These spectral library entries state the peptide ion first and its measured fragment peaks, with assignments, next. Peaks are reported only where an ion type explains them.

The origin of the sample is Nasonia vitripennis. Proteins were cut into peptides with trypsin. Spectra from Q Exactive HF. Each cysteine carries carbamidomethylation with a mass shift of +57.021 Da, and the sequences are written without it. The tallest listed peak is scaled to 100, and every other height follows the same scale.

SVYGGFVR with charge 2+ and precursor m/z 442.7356
72.081 / 87 (immonium V)
120.081 / 88 (immonium F)
136.076 / 100 (immonium Y)
159.113 / 97 (a2)
175.119 / 29 (y1)
187.107 / 22 (b2)
478.278 / 7 (y4)
535.299 / 32 (y5)
698.360 / 30 (y6)
Reliability: very high

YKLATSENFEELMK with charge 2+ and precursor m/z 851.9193
120.080 / 6 (immonium F)
129.102 / 100 (y1-H2O)
130.087 / 6 (y1-NH3)
136.076 / 20 (immonium Y)
147.112 / 11 (y1)
275.139 / 6 (b2-NH3)
278.152 / 9 (y2)
292.165 / 32 (b2)
387.239 / 8 (b3-H2O)
391.237 / 6 (y3)
405.249 / 22 (b3)
476.288 / 8 (b4)
520.282 / 7 (y4)
770.388 / 10 (y13²⁺)
910.436 / 6 (y7)
1126.505 / 17 (y9)
1227.552 / 25 (y10)
1298.592 / 31 (y11)
1411.674 / 36 (y12)
Reliability: very high

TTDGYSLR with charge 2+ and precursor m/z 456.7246
74.061 / 34 (a1)
86.097 / 49 (immonium L/I)
88.040 / 4 (immonium D)
136.075 / 100 (immonium Y)
158.092 / 5 (y1-NH3)
173.129 / 7 (internal-SL-CO)
175.107 / 51 (a2)
175.119 / 12 (y1)
185.092 / 13 (b2-H2O)
201.123 / 5 (internal-SL)
203.102 / 34 (b2)
217.081 / 6 (internal-TD)
288.202 / 4 (y2)
300.118 / 5 (b3-H2O)
375.235 / 14 (y3)
538.296 / 8 (y4)
595.319 / 42 (y5)
710.345 / 52 (y6)
Reliability: very high

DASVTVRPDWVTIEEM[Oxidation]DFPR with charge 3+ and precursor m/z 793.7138
175.119 / 25 (y1)
187.071 / 44 (b2)
187.144 / 36 (internal-TI-CO)
215.138 / 24 (internal-TI)
243.133 / 12 (internal-IE)
256.092 / 49 (b3-H2O)
272.171 / 62 (y2)
274.102 / 39 (b3)
355.159 / 26 (b4-H2O)
419.239 / 59 (y3)
534.266 / 18 (y4)
555.273 / 14 (b6-H2O)
617.303 / 16 (y5-CH4SO)
664.336 / 12 (b12²⁺)
681.297 / 25 (y5)
729.388 / 29 (b7)
746.342 / 25 (y6-CH4SO)
810.343 / 48 (y6)
875.386 / 52 (y7-CH4SO)
939.383 / 100 (y7)
941.476 / 55 (b9)
953.469 / 14 (y15²⁺)
971.984 / 32 (y16-CH4SO²⁺)
988.469 / 24 (y8-CH4SO)
995.473 / 13 (y16-NH3²⁺)
1003.986 / 53 (y16²⁺)
1052.468 / 36 (y8)
1065.028 / 12 (y18-CH4SO²⁺)
1065.534 / 23 (y18-CH4SO²⁺+i)
1089.519 / 40 (y9-CH4SO)
1097.035 / 26 (y18²⁺)
1097.541 / 43 (y18²⁺+i)
1127.545 / 62 (b10)
1153.517 / 62 (y9)
1226.615 / 40 (b11)
1309.651 / 35 (b12-H2O)
1327.666 / 27 (b12)
Reliability: very high